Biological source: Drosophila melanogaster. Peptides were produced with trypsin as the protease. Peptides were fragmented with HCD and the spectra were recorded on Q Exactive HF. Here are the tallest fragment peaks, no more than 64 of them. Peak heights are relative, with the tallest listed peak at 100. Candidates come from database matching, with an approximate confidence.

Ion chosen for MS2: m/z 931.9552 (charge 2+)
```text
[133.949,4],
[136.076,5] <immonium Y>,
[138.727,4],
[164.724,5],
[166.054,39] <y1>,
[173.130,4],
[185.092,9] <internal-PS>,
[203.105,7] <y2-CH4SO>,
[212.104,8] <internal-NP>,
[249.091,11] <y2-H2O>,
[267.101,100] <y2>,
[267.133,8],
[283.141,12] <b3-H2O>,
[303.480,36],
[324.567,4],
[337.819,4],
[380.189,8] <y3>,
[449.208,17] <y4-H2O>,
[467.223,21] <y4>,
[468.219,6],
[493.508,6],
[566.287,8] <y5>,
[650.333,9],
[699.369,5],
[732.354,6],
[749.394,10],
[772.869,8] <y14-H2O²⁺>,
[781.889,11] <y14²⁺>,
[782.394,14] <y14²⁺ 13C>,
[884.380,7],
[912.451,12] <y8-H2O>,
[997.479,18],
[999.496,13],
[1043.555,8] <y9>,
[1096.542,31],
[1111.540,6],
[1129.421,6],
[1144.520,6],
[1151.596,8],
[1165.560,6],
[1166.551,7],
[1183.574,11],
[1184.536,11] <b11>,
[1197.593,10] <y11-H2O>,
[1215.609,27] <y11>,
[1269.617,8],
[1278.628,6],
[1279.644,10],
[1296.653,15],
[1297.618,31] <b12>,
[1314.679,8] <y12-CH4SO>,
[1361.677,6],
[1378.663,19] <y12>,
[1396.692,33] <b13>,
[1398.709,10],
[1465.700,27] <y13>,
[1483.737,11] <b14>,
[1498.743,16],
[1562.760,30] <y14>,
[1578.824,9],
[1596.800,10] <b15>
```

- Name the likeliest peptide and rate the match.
  1) VSNPSYGDLNHLVSLTM(+15.99)	99%

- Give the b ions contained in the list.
  b11, b12, b13, b14 and b15.

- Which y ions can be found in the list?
  y1, y2, y3, y4, y5, y9, y11, y12, y13 and y14.

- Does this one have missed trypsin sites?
  No missed sites.

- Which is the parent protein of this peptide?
  Tubulin beta-3 chain (betaTub60D, P08841), residues 223 to 239; number of other genes with the same peptide: 1.